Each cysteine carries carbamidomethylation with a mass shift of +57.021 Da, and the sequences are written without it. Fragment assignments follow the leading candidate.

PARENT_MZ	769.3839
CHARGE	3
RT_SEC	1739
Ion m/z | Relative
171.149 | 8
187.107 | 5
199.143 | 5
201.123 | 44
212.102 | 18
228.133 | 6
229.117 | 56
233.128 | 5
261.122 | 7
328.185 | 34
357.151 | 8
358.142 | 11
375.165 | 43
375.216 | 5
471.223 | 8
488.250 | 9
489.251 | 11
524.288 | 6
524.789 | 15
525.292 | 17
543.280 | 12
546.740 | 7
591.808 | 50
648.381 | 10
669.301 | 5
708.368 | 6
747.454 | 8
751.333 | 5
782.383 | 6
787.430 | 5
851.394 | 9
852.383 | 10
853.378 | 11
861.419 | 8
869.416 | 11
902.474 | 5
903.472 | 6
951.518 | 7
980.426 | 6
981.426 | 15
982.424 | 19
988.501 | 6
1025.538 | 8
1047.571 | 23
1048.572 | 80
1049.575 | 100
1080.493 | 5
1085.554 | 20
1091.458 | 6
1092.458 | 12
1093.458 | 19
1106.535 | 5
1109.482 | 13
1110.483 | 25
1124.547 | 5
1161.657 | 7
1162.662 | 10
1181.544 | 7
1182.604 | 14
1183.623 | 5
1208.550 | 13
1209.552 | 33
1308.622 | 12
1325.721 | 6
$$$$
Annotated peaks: y(7) at 787.43; y(10) at 988.50; y(11) at 1085.55; y(11)^2 at 543.28; y(12) at 1182.60; y(12)^2 at 591.81; b(6) at 669.30; b(7) at 782.38; b(8) at 869.42; b(11) at 1124.55; b(11)-H2O at 1106.54
Best candidate: AHSLMELSPSAPPGGSPLLDSSR
Confidence: good, 90%
Precursor mass error: -3.2 ppm | Share of listed intensity explained: 14% | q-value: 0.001 | Protein match: Stromal interaction molecule 1 (STIM1, A0A8C0Z4D1) | Location: 733-755 | Neutral mass: 2305.130 Da

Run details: Sample origin: Canis lupus lupus. Conditions of this sample: material: periodontal ligament stem cells. The protease here was trypsin. The instrument in this experiment was Q Exactive.